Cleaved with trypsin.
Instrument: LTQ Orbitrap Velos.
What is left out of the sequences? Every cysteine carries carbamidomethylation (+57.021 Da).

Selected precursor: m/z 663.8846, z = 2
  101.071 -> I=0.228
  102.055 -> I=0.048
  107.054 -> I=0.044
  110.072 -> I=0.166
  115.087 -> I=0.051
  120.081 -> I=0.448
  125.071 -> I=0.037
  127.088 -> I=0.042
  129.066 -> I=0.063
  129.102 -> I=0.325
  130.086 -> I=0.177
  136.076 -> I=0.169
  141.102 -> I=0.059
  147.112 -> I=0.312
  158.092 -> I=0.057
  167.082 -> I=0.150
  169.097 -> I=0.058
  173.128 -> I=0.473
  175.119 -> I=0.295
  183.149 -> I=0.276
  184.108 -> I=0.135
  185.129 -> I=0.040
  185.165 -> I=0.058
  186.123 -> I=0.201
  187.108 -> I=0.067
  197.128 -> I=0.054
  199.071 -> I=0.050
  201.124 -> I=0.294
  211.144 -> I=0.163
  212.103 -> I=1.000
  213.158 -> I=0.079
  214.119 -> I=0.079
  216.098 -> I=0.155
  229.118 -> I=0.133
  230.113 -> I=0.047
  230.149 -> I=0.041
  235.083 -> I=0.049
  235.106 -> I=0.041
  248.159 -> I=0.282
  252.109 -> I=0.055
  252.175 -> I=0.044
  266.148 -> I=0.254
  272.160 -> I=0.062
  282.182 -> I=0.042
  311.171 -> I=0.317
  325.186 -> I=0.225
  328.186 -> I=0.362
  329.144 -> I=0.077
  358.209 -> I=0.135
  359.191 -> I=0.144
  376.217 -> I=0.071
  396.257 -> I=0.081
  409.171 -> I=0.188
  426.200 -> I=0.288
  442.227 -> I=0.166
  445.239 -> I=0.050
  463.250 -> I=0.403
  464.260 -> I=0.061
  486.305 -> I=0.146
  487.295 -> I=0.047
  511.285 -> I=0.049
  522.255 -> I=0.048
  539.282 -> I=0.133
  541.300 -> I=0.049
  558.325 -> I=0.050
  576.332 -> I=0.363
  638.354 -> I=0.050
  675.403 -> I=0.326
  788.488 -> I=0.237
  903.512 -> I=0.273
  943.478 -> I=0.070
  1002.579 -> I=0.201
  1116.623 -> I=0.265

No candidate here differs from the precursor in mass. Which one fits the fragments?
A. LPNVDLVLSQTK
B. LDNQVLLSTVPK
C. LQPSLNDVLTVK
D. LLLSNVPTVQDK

A, LPNVDLVLSQTK.

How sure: 99%
Assigned peaks: 463.25: y4 | 576.33: y5 | 328.19: internal-VDL | 675.40: y6 | 129.10: y1-H2O | 311.17: internal-PNV | 147.11: y1 | 426.20: internal-PNVD | 248.16: y2 | 183.15: a2 | 903.51: y8 | 1116.62: y10 | 788.49: y7 | 101.07: imm. Q | 325.19: b3 | 1002.58: y9 | 130.09: y1-NH3 | 442.23: internal-NVDL | 211.14: b2 | 359.19: y3-NH3 | 358.21: y3-H2O | 539.28: b5 | 329.14: internal-NVD | 376.22: y3 | 558.33: y5-H2O | 445.24: y4-H2O | 511.29: a5 | 522.26: b5-NH3 | 230.15: y2-H2O